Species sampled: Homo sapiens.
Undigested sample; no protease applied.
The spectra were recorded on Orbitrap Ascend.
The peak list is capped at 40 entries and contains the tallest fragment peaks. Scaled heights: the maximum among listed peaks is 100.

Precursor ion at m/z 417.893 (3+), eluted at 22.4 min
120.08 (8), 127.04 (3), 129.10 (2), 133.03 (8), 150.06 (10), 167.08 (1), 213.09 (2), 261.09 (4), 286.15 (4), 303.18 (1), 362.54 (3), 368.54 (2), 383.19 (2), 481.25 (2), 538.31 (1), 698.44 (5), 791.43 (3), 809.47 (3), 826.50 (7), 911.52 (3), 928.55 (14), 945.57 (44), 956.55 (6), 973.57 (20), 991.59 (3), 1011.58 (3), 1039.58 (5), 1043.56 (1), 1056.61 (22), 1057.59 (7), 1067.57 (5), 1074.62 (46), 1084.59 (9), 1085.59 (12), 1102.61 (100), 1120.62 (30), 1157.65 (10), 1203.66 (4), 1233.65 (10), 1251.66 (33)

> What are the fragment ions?
120.08 -> Imm-F; 150.06 -> y1+; 261.09 -> y2-H2O+; 286.15 -> b2+; 698.44 -> b5+; 809.47 -> b6-NH3+; 826.50 -> b6+; 945.57 -> a7+; 956.55 -> b7-NH3+; 973.57 -> b7+; 1074.62 -> a8+; 1085.59 -> b8-NH3+; 1102.61 -> b8+; 1251.66 -> parent+

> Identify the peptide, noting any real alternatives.
* REKKRQFEM (firm)

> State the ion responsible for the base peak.
m/z 1102.61 is b8+: the first 8 residues (REKKRQFE), charge 1+.

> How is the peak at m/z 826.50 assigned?
Peak at m/z 826.50, assigned b6+: the first 6 residues (REKKRQ), charge 1+.